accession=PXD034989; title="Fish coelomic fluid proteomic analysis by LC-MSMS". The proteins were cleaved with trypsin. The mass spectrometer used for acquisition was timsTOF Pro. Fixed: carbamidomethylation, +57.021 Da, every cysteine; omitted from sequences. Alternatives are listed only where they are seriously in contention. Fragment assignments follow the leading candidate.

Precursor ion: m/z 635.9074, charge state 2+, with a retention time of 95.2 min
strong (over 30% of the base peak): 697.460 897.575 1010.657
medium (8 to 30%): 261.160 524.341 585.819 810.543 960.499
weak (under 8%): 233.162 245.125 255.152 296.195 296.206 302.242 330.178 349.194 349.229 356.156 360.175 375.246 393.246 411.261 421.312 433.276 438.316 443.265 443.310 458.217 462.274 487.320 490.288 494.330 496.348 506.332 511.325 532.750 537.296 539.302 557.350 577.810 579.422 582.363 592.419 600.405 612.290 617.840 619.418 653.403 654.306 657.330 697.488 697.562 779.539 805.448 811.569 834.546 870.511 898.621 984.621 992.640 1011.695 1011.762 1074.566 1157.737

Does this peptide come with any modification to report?
The answer is no.

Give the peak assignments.
* 487.32 = y5+
* 600.41 = y6+
* 697.46 = y7+
* 349.23 = y7++
* 810.54 = y8+
* 1157.74 = y11+
* 261.16 = b2+
* 897.58 = b8+
* 1010.66 = b9+
* 443.27 = b4-H2O+
* 653.40 = b6-H2O+
* 992.64 = b9-H2O+
* 233.16 = a2+
* 411.26 = internal ISLP
* 494.33 = internal PLLLG

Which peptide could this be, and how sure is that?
{"IFISLPLLLGGK": "confident, 99%"}

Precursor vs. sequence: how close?
The calculated m/z equals 635.9103; accordingly, the error equals -4.6 ppm.